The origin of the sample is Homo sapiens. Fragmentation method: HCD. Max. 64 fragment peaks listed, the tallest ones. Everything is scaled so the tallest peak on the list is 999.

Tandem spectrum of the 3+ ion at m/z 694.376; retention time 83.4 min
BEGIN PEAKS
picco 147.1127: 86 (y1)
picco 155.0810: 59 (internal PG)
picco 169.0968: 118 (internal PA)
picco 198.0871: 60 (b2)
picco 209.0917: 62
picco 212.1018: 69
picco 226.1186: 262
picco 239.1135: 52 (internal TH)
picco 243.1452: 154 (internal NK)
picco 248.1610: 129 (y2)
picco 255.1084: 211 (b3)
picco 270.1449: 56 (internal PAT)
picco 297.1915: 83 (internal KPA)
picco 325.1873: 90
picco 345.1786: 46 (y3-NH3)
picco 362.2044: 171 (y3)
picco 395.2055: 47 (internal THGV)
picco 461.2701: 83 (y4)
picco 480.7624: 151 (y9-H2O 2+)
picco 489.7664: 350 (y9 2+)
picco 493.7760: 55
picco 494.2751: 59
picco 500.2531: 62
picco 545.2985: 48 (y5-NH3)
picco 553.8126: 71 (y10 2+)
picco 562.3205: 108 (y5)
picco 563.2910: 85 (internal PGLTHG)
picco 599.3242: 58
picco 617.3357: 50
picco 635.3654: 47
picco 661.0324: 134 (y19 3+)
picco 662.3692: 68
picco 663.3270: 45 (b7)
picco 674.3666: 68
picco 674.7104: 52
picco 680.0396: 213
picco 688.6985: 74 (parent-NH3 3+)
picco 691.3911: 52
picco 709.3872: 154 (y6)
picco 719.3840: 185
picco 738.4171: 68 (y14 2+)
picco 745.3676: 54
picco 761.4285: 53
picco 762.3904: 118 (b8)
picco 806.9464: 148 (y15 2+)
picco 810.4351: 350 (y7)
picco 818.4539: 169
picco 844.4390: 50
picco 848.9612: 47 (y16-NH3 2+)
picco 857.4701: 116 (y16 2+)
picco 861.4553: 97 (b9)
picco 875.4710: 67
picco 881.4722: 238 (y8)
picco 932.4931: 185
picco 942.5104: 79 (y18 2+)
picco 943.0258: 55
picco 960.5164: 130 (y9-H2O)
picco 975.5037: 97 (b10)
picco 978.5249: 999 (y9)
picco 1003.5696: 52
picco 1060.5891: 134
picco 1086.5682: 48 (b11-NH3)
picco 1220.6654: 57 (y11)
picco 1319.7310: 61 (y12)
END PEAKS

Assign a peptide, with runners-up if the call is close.
* (carb)-GPGLTHGVVNKPATFTVNTK | 0.99